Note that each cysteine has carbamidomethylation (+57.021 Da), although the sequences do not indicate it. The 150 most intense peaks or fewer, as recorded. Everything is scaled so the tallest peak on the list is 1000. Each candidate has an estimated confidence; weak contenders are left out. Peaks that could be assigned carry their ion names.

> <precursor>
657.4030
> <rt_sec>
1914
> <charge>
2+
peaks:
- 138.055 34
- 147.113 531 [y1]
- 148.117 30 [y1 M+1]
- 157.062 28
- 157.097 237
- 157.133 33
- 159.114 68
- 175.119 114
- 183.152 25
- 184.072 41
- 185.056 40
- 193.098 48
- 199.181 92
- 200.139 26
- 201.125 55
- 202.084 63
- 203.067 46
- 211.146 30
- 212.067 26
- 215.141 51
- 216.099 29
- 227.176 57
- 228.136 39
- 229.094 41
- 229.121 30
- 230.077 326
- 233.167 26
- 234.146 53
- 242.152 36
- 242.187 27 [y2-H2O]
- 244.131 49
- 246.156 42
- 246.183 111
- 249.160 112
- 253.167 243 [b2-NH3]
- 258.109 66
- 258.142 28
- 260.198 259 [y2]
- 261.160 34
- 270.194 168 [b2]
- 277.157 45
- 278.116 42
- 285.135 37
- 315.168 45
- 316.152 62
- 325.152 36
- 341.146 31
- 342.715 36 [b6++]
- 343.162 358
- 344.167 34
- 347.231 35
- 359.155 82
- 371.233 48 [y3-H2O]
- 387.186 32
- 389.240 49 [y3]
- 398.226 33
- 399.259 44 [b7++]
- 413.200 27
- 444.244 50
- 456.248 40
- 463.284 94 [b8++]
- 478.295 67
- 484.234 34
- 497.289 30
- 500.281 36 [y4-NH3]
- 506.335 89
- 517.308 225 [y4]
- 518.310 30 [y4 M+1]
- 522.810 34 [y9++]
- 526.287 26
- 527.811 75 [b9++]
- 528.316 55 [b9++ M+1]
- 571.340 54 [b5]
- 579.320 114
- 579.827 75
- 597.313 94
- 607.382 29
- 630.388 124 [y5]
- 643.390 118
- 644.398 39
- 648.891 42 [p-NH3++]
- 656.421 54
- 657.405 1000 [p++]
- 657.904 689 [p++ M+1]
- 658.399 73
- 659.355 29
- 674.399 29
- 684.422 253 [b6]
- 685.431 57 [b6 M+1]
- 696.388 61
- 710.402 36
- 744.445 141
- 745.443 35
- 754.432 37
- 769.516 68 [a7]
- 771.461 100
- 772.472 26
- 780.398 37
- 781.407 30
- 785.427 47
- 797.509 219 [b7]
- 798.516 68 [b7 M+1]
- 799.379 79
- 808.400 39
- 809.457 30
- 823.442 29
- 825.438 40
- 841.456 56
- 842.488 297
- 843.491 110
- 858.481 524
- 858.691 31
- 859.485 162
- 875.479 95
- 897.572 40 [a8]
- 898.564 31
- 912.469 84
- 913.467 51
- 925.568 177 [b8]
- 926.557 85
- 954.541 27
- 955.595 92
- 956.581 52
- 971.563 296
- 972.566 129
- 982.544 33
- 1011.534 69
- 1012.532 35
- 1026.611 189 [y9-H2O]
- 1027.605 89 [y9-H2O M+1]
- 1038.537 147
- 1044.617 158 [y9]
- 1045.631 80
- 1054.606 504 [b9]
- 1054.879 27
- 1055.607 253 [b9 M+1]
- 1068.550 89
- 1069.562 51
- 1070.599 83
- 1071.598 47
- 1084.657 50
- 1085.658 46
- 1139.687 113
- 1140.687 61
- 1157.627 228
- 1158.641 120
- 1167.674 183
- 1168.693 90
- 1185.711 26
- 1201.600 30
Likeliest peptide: LRPGFIIQELK 99%
Modified residues: none | Measured neutral mass: 1312.791 Da | Specificity: one end was not made by the enzyme

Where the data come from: Enzyme: trypsin. Fragmentation used: HCD.